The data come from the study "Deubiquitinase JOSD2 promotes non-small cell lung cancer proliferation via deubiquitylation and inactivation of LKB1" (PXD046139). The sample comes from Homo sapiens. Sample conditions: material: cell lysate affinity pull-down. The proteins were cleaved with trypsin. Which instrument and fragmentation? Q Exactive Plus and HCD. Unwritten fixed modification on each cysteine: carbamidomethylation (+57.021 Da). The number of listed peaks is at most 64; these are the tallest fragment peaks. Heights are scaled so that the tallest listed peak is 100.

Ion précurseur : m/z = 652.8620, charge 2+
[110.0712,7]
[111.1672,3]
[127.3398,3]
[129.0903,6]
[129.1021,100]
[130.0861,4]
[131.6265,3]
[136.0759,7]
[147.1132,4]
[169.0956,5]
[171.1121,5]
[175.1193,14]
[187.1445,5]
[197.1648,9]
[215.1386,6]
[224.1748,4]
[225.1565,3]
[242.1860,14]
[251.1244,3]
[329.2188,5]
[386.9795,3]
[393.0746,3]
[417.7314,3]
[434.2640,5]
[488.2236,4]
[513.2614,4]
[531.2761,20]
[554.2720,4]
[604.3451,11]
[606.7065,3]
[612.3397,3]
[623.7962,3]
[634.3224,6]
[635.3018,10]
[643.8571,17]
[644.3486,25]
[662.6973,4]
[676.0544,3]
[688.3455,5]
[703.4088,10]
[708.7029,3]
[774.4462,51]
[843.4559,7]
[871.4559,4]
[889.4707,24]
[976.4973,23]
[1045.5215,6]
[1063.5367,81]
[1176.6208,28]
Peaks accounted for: 175.1193 y1, 604.3451 y5, 703.4088 y6, 774.4462 y7, 889.4707 y8, 976.4973 y9, 1063.5367 y10, 1176.6208 y11, 242.1860 b2, 329.2188 b3, 531.2761 b5, 871.4559 y8-H2O, 1045.5215 y10-H2O, 224.1748 b2-H2O, 225.1565 b2-NH3, 513.2614 b5-H2O, 643.8571 precursor-H2O^2+, 644.3486 precursor-NH3^2+, 171.1121 int(AV), 187.1445 int(IT-CO), 215.1386 int(IT)
ID: KLSSN[Deamidated]AVSQITR, confident, 99%
Modifications: deamidation on N5
Theoretical neutral mass: 1303.7096 Da
Bonds covered: 8 of 11
From protein: ATP-dependent RNA helicase DDX50 (DDX50, Q9BQ39)
Taxon: Homo sapiens
Measured neutral mass: 1303.709 Da
Residues whose order the peaks leave open: S8-T11